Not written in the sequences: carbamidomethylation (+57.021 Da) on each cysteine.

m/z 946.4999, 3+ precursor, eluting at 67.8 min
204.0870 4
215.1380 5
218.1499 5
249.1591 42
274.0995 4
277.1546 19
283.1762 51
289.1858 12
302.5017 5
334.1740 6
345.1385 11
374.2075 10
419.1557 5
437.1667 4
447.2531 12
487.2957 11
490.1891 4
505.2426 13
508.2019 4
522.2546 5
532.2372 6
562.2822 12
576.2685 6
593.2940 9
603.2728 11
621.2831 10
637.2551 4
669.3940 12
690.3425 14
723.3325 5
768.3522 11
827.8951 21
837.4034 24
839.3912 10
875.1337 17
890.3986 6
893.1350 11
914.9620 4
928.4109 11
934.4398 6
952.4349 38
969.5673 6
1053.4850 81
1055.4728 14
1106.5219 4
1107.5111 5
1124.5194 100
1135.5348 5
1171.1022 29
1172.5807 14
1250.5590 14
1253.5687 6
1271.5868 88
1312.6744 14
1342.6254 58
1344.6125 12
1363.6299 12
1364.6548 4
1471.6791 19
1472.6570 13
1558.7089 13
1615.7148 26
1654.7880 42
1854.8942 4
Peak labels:
- y3 +QAR, 374.2075
- y4 +I, 487.2957
- y9, 1135.5348
- y10 +D, 1250.5590
- y11 +L, 1363.6299
- y14 +PGH, 1654.7880
- y14 2+, 827.8951
- y16 +TV, 1854.8942
- y20 2+, 1171.1022
- b2 +IT, 215.1380
- b5 2+ +PGK, 249.1591
- b13 2+, 669.3940
Proposed sequence: ITPGKPYILTVPGHLDEM[Dioxidation]QLDIQAR (40%); something else (60%)

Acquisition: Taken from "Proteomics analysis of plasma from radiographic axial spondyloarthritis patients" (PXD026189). This one is from Homo sapiens. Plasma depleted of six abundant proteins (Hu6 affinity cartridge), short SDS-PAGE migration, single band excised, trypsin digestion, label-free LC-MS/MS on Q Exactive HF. Sample conditions: material: depleted plasma; time: baseline; treatment: none (pre-treatment); clinical group: axial spondyloarthritis, non-responder. Protease: trypsin. Measurements were performed with Q Exactive HF as the instrument.